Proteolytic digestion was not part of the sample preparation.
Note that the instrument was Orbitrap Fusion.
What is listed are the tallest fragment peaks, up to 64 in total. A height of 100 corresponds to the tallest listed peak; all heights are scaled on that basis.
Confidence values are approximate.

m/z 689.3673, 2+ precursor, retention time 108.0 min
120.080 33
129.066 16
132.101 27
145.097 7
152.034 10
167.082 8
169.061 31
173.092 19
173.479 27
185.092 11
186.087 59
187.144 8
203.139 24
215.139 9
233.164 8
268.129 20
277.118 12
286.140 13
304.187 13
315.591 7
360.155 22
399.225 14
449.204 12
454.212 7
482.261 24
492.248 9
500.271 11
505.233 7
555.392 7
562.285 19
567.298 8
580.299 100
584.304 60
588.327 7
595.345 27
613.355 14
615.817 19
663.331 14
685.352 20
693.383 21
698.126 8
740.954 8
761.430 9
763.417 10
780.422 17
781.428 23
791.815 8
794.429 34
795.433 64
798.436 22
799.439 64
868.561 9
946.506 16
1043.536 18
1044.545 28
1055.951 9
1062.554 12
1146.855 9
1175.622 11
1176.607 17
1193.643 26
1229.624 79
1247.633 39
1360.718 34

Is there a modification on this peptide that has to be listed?
No, none.

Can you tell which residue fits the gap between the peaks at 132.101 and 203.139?
The gap equals 71.038 and corresponds to alanine (A), which has a residue mass of 71.037.

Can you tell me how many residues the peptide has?
Its length is 13 residues.

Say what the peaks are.
ion	m/z
imm(F)	120.080
y1	132.101
int. TA-CO	145.097
int. PS-H2O	167.082
b2-NH3	169.061
int. TA	173.092
int. PS	185.092
b2	186.087
int. TL-CO	187.144
y2	203.139
int. TL	215.139
int. PST-H2O	268.129
int. FE	277.118
int. PST	286.140
y3	304.187
int. PSTL	399.225
int. FETA	449.204
int. PSTLT	500.271
y5-H2O	562.285
y5	580.299
b6	584.304
int. PSTLTI	613.355
b7	685.352
y6	693.383
b8-H2O	780.422
y7	794.429
b8	798.436

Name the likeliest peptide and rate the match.
GQPSTLTIFETAL
Est. probability: 0.99

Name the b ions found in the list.
b2, b6, b7 and b8.

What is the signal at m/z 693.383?
m/z 693.383, ion y6, the last 6 residues (IFETAL), charge 1+.